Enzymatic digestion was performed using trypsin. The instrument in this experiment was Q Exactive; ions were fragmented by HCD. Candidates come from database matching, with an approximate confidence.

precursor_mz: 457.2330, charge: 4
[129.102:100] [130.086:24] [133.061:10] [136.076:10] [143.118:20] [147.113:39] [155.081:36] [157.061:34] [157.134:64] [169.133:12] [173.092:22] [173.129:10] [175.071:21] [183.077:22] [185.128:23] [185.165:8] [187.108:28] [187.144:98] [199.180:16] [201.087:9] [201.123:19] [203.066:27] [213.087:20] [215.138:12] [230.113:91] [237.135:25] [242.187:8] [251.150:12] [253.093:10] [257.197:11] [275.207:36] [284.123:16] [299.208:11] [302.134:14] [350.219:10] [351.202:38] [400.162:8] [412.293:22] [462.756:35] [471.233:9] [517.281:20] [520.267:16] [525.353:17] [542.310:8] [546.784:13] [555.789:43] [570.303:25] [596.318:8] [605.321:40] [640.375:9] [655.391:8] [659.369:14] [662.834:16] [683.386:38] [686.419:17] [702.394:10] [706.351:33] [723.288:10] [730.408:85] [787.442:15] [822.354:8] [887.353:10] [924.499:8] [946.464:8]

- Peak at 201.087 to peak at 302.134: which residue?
  A difference of 101.047 is observed; it matches threonine (T), residue mass 101.048.

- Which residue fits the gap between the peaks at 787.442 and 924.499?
  The difference is 137.057, which corresponds to histidine (H), residue mass 137.059.

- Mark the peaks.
  129.102: y1-H2O, 130.086: y1-NH3, 147.113: y1, 173.092: a2, 183.077: b2-H2O, 201.087: b2, 257.197: y2-H2O, 275.207: y2, 284.123: b3-H2O, 302.134: b3, 400.162: internal DHF, 462.756: y7 2+, 471.233: y12 3+, 520.267: y8 2+, 525.353: y4, 546.784: y9-H2O 2+, 555.789: y9 2+, 596.318: y10-H2O 2+, 605.321: y10 2+, 640.375: y5, 662.834: y11 2+, 706.351: y12 2+, 787.442: y6, 924.499: y7

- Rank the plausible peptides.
  EATLSDVADHFDHIKK
Assignment confidence: very strong, 99%

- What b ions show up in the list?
  b2 and b3.

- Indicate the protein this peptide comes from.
  Dipeptidase (NEMVEDRAFT_v1g171453, A7SK00), residues 291 to 306.

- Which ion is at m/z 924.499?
  That peak, m/z 924.499, is y7: the last 7 residues (HFDHIKK), charge 1+.

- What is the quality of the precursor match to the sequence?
  Taking 457.2324 as the calculated m/z, the error equals +1.2 ppm.